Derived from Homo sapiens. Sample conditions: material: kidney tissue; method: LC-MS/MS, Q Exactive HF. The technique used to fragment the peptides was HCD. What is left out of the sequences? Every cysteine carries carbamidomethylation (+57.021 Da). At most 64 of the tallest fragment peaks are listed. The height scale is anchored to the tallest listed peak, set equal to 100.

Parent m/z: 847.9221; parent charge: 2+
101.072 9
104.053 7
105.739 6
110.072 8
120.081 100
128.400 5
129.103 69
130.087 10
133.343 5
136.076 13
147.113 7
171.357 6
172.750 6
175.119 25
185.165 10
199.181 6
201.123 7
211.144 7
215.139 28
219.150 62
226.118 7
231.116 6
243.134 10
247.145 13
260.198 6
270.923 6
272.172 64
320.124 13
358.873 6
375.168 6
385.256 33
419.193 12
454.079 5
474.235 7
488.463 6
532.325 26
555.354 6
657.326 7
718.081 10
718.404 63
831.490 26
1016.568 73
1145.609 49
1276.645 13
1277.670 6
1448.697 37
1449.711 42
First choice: VFGDMEGQIWFLPR
Est. probability: 99%
Next best: -
Modified residues: none | Calculated monoisotopic mass: 1693.8286 Da | Precursor error: +0.6 ppm | Intensity explained: 71% | Bonds covered: 10 of 13 | Protein: Vacuolar protein sorting-associated protein 11 homolog (VPS11, Q9H270) | Position in protein: 60-73 | Organism: Homo sapiens | Neutral mass: 1693.830 Da
Ions assigned:
mz,ion
101.072,immonium Q
104.053,immonium M
120.081,immonium F
175.119,y1
211.144,int LP
219.150,a2
247.145,b2
272.172,y2
320.124,int FGD
385.256,y3
419.193,b4
532.325,y4
718.404,y5
831.490,y6
1016.568,y8
1145.609,y9
1276.645,y10
1448.697,y12
1449.711,y12 M+1